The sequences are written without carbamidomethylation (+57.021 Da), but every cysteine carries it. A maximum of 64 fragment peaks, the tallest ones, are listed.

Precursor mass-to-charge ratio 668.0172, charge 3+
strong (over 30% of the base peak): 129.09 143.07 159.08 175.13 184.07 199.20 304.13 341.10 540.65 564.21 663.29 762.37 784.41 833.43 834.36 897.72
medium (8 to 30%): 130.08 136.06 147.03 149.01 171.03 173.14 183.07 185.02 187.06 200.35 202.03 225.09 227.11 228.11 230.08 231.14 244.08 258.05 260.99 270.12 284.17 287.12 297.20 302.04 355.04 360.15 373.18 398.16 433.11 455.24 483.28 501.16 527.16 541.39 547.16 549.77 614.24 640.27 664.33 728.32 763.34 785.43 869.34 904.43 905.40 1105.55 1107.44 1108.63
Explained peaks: 175.13 (y1); 304.13 (y2); 433.11 (y3); 564.21 (y4); 663.29 (y5); 762.37 (y6); 833.43 (y7); 904.43 (y8); 1105.55 (y10); 171.03 (b2); 284.17 (b3); 527.16 (b5); 784.41 (b7); 549.77 (b10^2+); 287.12 (y2-NH3); 547.16 (y4-NH3); 143.07 (a2); 159.08 (imm W); 664.33 (y5 M+1); 763.34 (y6 M+1); 834.36 (y7 M+1); 905.40 (y8 M+1)
Proposed sequence: GLIKDWALNSAAVVMEER
Confidence: high, 99%
Precursor mass error: -2.8 ppm
Matched intensity: 52%
Cleavages seen: 13 of 17
Neutral mass: 2001.030 Da

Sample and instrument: In terms of species, the sample is from Rattus norvegicus. Sample conditions: material: cortical neuron lysate; time: 7 days in vitro; extract: GST-14-3-3 epsilon pull-down. Proteins were subjected to digestion with trypsin. Acquisition was done on Orbitrap Fusion. The fragment scans are low resolution (about ±0.5 m/z).